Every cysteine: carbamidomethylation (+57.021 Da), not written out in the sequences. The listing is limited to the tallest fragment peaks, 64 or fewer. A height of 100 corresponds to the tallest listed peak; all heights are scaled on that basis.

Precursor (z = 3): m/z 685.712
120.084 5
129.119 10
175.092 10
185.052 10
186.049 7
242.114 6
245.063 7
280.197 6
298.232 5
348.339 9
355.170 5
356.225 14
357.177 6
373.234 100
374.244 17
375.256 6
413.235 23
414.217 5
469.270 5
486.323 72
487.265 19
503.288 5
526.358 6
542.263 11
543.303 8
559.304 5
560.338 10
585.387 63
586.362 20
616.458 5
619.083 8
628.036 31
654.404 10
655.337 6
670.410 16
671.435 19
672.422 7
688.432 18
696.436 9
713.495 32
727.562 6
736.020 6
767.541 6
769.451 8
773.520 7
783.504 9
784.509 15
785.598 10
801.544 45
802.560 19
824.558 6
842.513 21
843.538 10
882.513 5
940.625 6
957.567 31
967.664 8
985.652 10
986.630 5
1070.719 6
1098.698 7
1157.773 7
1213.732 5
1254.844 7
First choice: GKFNLQLPSLDEQVIPTR (0.60)
Marked peaks: [(543.30, "b(5)-NH3"), (469.27, "y(4)-NH3")]

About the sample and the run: Sample details: run type: standard. Precursor fragmentation: HCD. These are synthetic peptides, not a digest.